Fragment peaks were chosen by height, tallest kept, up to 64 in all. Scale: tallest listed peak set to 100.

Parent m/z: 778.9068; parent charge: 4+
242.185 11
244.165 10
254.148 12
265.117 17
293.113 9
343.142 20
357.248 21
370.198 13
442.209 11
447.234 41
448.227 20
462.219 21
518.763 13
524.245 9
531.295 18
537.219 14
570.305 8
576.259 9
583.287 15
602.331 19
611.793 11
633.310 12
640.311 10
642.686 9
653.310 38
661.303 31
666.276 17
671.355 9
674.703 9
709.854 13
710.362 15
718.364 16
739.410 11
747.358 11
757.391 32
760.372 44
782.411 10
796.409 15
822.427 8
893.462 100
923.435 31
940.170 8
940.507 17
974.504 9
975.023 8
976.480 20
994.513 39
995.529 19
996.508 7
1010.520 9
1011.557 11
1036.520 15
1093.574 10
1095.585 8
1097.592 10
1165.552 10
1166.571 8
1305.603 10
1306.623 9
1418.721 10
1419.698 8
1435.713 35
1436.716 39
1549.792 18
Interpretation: ALSDHHVYLEGTLLKPNMVTPGHAC[Propionamide]PIK, firm
Modifications: propionamide on C25; Molecular formula: C139H222N38O39S2; Calculated mass: 3111.5998 Da; Precursor mass error: -0.5 ppm; Share of listed intensity explained: 71%; Bonds covered: 18 of 27; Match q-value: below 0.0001; Protein: Fructose-bisphosphate aldolase C (ALDOC, P09972); Position in protein: 216-243; Stretches of unproven order: A1-H5, T12-L13, P16-M18, P26-K28
Fragment ions:
y2-H2O+ 242.185
a3+ 244.165
b3-H2O+ 254.148
int(PNM) 343.142
y3+ 357.248
y6++ 370.198
int(PNMV) 442.209
y8++ 447.234
b8++ 462.219
b9++ 518.763
b5+ 524.245
y4+ 531.295
int(PGHAC[Propionamide]) 537.219
b10++ 583.287
y5+ 602.331
b11++ 611.793
a6+ 633.310
int(PNMVTP) 640.311
b12-H2O++ 653.310
b6+ 661.303
b13-H2O++ 709.854
b13-H2O++ 13C 710.362
y13++ 718.364
b7+ 760.372
y14++ 782.411
y7+ 796.409
y8+ 893.462
b8+ 923.435
y9+ 994.513
b18++ 1010.520
b9+ 1036.520
y10+ 1093.574
y20++ 1095.585
b10+ 1165.552
b12-H2O+ 1305.603
y13+ 1435.713
b13+ 1436.716
b14+ 1549.792

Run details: Species sampled: Homo sapiens. Pathological Tau was isolated from post-mortem brain tissue of people with different tauopathies to find disease-specific molecular features. This subset compares progressive supranuclear palsy, corticobasal degeneration and Pick's disease in one brain region (Brodmann area 39). The sample: material: brain tissue, Brodmann area 39; extract: sarkosyl-insoluble fraction; clinical group: corticobasal degeneration. Enzyme used for proteolysis: trypsin. Fragmentation: HCD; instrument: Q Exactive HF.